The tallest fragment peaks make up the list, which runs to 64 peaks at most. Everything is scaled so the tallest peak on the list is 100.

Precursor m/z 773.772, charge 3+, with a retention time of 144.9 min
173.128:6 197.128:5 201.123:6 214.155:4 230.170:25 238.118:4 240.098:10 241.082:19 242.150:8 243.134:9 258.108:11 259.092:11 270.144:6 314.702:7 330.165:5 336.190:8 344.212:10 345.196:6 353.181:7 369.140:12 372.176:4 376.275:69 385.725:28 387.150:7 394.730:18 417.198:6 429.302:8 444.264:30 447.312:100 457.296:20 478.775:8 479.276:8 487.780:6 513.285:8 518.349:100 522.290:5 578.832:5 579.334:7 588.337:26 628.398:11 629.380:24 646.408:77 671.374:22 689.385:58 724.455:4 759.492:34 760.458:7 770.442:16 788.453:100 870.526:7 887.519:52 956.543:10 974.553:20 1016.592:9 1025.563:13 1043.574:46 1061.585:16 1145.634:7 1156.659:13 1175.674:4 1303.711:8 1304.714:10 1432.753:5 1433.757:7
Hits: {"(+229.16)-NIMTVVSSIEEQLQAAK(+229.16)": 0.99}
Matched intensity: 85%
Bond coverage: 16 of 16
Organism: Drosophila melanogaster
Stretches of unproven order: none
Fragment assignments:
- 447.312: y2+
- 518.349: y3+
- 788.453: b5+
- 646.408: y4+
- 376.275: y1+
- 689.385: b4+
- 887.519: b6+
- 1043.574: b8-H2O+
- 759.492: y5+
- 588.337: b3+
- 230.170: tag ion
- 629.380: y4-NH3+
- 671.374: b4-H2O+
- 974.553: b7+
- 457.296: b2+
- 241.082: int. EE-H2O
- 770.442: b5-H2O+
- 1061.585: b8+
- 1156.659: b9-H2O+
- 369.140: int. EEQ-H2O
- 258.108: int. EQ
- 259.092: int. EE
- 628.398: y4-H2O+
- 956.543: b7-H2O+
- 240.098: int. EQ-H2O
- 1304.714: b10+ isotope
- 344.212: b1+
- 1016.592: y7+
- 243.134: int. IE
- 242.150: int. QL
- 1303.711: b10+
- 429.302: a2+
- 760.458: a5+
- 1433.757: b11+ isotope
- 387.150: int. EEQ
- 870.526: y6-NH3+
- 1145.634: y8+
- 417.198: int. SSIE
- 201.123: int. TV
- 173.128: int. TV-CO
- 1432.753: b11+
- 330.165: int. SIE
- 214.155: int. QL-CO
- 372.176: int. IEE

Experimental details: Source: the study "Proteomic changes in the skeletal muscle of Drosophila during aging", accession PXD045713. The sample analysed here came from Drosophila melanogaster. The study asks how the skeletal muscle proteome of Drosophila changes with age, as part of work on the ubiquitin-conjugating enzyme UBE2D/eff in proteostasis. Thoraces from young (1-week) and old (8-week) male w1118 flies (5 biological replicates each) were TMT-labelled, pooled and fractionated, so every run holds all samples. Sample conditions: run type: fraction series; strain: w1118; material: thorax (skeletal muscle), male; mixed conditions: age 1 week and 8 weeks; fraction: 10. For digestion, trypsin was used. The mass spectrometer used was Orbitrap Fusion, with HCD as the fragmentation method.